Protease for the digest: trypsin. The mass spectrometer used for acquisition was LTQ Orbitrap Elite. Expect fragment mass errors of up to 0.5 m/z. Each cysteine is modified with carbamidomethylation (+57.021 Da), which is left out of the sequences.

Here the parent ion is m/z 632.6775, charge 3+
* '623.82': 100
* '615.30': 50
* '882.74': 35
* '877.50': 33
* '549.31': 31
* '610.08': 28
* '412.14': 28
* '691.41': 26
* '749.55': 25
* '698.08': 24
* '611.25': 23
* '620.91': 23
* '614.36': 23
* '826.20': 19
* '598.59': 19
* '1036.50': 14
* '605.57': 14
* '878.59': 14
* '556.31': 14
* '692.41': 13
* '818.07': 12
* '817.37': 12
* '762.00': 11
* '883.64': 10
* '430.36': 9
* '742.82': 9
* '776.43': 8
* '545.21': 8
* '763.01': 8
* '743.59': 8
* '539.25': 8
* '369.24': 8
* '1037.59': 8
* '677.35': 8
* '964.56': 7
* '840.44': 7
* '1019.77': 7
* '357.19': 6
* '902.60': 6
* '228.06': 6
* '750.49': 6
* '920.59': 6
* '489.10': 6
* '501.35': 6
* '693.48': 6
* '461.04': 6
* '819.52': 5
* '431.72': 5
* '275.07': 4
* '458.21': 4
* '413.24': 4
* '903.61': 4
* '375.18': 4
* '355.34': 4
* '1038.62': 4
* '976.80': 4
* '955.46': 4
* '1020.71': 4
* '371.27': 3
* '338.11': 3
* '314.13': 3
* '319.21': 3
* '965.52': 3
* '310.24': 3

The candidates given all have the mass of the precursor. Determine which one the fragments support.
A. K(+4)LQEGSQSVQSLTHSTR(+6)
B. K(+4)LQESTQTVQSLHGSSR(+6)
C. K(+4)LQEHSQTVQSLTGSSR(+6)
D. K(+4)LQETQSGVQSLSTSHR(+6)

The answer is K(+4)LQESTQTVQSLHGSSR(+6), option B. The b and y ions that match come to 6 for A, 19 for B, 9 for C and 7 for D.

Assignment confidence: very strong
Matched peaks: 355.34 [y3] | 412.14 [y4] | 549.31 [y5] | 749.55 [y7] | 375.18 [y7++] | 877.50 [y8] | 539.25 [y10++] | 762.00 [y14++] | 826.20 [y15++] | 882.74 [y16++] | 691.41 [b6] | 819.52 [b7] | 920.59 [b8] | 742.82 [b13++] | 501.35 [b9-H2O++] | 430.36 [y8-H2O++ or y12-H2O+++] | 413.24 [y4 isotope] | 692.41 [b6 isotope] | 750.49 [y7 isotope] | 878.59 [y8 isotope]